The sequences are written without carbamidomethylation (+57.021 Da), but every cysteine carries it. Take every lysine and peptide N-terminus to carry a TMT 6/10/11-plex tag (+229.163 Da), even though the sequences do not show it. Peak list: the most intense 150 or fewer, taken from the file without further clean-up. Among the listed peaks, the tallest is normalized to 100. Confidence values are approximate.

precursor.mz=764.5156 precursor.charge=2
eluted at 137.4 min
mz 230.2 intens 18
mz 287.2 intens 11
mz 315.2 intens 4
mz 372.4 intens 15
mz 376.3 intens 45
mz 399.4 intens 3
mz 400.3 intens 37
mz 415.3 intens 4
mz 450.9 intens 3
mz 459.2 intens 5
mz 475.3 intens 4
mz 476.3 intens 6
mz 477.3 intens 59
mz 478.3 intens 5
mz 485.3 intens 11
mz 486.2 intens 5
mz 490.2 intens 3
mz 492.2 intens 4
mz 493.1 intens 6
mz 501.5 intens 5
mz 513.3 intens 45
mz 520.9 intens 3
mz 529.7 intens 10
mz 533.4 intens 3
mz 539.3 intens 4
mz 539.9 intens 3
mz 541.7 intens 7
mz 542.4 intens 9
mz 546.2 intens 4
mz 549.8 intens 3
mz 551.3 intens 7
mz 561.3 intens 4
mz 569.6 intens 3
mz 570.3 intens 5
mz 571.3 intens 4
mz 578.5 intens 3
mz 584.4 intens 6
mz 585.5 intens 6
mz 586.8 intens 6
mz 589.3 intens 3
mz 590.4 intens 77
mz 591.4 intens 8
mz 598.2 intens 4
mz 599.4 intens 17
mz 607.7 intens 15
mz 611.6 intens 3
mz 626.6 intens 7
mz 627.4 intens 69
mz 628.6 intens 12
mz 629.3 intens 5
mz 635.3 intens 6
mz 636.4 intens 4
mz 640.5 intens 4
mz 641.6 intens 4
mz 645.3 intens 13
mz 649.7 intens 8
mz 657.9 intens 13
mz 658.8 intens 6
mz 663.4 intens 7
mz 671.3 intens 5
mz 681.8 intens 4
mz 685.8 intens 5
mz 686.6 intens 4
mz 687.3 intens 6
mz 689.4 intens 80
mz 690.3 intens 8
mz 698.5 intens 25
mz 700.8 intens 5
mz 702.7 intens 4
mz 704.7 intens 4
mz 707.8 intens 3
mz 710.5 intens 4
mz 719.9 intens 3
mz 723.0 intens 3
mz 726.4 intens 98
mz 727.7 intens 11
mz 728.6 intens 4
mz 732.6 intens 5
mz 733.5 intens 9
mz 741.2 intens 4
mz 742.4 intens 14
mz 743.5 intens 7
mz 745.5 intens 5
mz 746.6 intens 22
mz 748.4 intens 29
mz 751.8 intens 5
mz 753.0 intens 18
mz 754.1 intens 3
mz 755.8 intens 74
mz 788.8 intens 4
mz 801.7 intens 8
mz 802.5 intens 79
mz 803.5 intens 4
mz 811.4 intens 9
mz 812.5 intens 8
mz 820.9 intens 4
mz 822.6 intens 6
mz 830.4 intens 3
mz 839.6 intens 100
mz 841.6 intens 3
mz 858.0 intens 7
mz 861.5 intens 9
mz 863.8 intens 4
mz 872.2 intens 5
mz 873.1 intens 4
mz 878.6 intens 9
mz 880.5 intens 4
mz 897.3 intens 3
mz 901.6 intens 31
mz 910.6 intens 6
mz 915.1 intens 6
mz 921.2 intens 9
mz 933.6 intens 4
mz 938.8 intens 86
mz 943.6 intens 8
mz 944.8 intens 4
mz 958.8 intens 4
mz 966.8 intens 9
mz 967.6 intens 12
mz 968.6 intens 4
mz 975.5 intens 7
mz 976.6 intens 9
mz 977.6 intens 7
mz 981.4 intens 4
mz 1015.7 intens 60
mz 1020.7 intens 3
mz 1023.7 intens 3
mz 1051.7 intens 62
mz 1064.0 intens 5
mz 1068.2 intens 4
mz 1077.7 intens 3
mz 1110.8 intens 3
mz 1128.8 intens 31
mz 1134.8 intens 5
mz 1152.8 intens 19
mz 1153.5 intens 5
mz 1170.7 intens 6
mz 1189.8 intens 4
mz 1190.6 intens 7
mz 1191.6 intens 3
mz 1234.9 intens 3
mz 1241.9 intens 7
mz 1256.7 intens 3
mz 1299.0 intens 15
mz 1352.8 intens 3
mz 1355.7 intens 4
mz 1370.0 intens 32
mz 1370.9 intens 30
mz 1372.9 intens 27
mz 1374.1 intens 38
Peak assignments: 376.3 = y1 +K; 477.3 = y2 +T; 590.4 = y3 +L; 689.4 = y4 +V; 802.5 = y5 +I; 901.6 = y6 +V; 1015.7 = y7 +N; 1128.8 = y8 +L; 1241.9 = y9 +L; 287.2 = b1 +G; 400.3 = b2 +L; 513.3 = b3 +L; 627.4 = b4 +N; 726.4 = b5 +V; 839.6 = b6 +I; 1051.7 = b8 +VL; 1152.8 = b9 +T; 1110.8 = y8-H2O; 822.6 = b6-NH3; 372.4 = a2; 485.3 = a3; 599.4 = a4; 698.5 = a5; 755.8 = parent-H2O²⁺; 478.3 = y2 iso1; 591.4 = y3 iso1; 690.3 = y4 iso1; 803.5 = y5 iso1
Sequences that fit:
- GLLNVIVLTK	near certain, 99%
Modifications: only the fixed ones; Molecular formula: C66[13C]8H132N14[15N]2O17; Calculated mass: 1527.0165 Da; Intensity explained: 54%; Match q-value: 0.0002; From protein: Uncharacterized protein (PAPYR_10404, A0ABQ8U614); Location: 298-307; Protein's organism: Paratrimastix pyriformis; Neutral mass: 1527.017 Da

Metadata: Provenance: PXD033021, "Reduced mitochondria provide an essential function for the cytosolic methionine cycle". The sample is from Paratrimastix pyriformis. Sample details: material: cells; tmt channels: differential centrifugation subcellular fractions (LOPIT). Enzyme used for proteolysis: trypsin. Instrument used: Orbitrap Fusion. Fragmentation used: CID. Fragment m/z values are accurate only to about 0.5.